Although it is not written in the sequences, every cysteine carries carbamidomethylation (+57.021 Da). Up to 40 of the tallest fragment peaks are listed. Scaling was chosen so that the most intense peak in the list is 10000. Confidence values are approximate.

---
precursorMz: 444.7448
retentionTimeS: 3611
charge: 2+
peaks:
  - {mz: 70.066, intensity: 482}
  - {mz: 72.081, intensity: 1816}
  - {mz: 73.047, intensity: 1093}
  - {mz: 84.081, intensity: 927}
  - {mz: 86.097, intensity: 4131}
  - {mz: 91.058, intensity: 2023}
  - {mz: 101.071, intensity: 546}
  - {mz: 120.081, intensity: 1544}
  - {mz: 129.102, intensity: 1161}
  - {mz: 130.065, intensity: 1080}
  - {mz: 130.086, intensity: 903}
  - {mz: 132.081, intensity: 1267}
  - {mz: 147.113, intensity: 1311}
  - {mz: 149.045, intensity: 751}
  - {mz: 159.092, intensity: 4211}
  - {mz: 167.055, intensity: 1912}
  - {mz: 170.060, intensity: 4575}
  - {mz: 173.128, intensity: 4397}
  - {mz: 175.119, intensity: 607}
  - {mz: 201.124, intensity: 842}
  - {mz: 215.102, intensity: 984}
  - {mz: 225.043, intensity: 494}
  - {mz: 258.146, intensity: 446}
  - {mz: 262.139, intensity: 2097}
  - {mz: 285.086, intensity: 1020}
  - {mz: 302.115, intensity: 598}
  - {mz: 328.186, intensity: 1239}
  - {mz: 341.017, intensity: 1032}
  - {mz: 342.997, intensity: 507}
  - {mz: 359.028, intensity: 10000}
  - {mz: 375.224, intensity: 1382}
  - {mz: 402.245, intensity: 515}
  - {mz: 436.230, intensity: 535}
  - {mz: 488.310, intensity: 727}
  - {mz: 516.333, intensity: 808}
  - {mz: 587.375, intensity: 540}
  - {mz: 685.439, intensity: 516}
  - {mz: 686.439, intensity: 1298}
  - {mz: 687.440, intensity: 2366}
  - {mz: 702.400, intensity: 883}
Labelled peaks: 72.08 = Imm-V; 84.08 = Imm-K-NH3; 86.10 = Imm-L/I; 129.10 = y1-H2O+; 130.09 = y1-NH3+; 147.11 = y1+; 159.09 = Imm-W; 262.14 = y2+; 302.12 = b2+; 328.19 = internal-DVL; 375.22 = y3+; 436.23 = precursor-NH3++; 488.31 = y4+; 587.38 = y5+; 702.40 = y6+
Sequences that fit: {"WDVLIDK": "very strong"}
Chemical formula: C42H65N9O12; Calculated mass: 887.4753 Da; Precursor error: -0.2 ppm; Explained intensity: 35%; Backbone bonds with an ion: 6 of 6; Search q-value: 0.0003

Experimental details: Origin (species): Dreissena polymorpha. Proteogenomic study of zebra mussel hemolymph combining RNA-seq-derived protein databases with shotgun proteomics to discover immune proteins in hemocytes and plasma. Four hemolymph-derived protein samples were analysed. Peptides were produced with trypsin as the protease. What were the spectra measured on? Q Exactive.